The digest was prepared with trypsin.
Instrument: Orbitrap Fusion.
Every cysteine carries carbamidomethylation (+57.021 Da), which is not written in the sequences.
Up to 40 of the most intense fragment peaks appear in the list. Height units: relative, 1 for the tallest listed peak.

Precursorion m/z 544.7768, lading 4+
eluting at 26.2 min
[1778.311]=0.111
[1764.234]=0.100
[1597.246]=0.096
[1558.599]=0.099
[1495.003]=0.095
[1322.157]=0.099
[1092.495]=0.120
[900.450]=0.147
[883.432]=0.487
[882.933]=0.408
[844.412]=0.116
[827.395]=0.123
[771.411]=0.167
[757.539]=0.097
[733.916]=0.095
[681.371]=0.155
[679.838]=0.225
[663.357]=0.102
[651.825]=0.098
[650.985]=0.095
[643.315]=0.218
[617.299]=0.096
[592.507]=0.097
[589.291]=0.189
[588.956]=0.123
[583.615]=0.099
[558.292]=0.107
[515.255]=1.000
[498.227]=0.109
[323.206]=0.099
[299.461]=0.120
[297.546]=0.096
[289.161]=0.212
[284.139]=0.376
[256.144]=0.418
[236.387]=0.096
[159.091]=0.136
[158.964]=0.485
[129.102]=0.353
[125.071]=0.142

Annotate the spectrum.
289.16 [y2 +NR], 515.26 [y4 +PE], 643.32 [y5 +Q], 771.41 [y6 +K], 900.45 [y7 +E], 558.29 [y9++ +SK], 679.84 [y12++ +GAD], 882.93 [y16++], 588.96 [y16+++], 650.99 [y17+++ +W], 681.37 [b6], 498.23 [y4-NH3], 883.43 [y7-NH3], 663.36 [b6-H2O], 256.14 [internal PW-CO], 284.14 [internal PW], 159.09 [immonium W], 589.29 [y16+++ isotope]

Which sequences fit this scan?
KPWPATHGADSKEKQPENR
Estimated confidence: 99%

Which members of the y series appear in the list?
y2, y4, y5, y6, y7, y9, y12, y16 and y17.

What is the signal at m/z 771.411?
Ion: y6. m/z: 771.411. Corresponds to the last 6 residues (KQPENR), charge 1+.

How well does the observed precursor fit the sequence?
The calculated m/z equals 544.7778; accordingly, the error equals -1.8 ppm.